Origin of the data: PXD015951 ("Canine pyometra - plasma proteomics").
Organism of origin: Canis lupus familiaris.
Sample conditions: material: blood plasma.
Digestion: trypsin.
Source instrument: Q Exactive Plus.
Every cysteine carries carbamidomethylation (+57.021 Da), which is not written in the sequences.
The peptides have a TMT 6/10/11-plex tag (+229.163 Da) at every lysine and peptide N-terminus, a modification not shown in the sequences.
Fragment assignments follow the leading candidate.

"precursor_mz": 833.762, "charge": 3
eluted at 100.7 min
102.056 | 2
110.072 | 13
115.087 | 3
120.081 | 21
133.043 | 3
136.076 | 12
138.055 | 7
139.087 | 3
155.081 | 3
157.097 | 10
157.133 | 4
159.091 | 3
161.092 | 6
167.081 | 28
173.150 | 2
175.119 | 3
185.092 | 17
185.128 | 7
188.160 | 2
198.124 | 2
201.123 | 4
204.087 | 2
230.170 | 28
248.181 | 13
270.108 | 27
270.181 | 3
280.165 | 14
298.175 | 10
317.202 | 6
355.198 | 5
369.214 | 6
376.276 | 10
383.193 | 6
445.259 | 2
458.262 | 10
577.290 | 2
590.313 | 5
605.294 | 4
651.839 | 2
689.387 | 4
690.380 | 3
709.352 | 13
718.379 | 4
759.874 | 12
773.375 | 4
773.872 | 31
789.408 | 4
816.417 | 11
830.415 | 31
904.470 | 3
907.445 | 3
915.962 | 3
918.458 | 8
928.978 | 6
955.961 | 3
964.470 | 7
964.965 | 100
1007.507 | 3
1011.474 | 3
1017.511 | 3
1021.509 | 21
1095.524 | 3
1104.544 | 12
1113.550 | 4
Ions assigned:
161.092 → y2 +AA
458.262 → y5 +PSL
317.202 → b1 +S
445.259 → b2 +Q
605.294 → b3 +C
718.379 → b4 +L
789.408 → b5 +A
918.458 → b6 +E
651.839 → b9 2+ +VER
709.352 → b10 2+ +D
773.872 → b11 2+ +E
830.415 → b12 2+ +L
907.445 → b14 2+ +PG
964.965 → b15 2+ +D
1021.509 → b16 2+ +L
1113.550 → b18 2+ +PS
955.961 → b15-H2O 2+
1104.544 → b18-H2O 2+
577.290 → a3
690.380 → a4
155.081 → internal PG
157.097 → internal PS-CO
157.133 → internal LA-CO
167.081 → internal PS-H2O
185.092 → internal PS
185.128 → internal LA
201.123 → internal SL
270.108 → internal PGD
280.165 → internal LPS-H2O
298.175 → internal LPS
369.214 → internal PSLA
383.193 → internal LPGD
102.056 → imm E
133.043 → imm C(cam)
230.170 → cleaved tag
First choice: SQCLAEVERDELPGDLPSLAA (prob. 0.99)
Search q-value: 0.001
Protein match: Albumin (ALB, P49822)
Residues: 311-331
Stretches of unproven order: V7-R9, P13-G14, P17-S18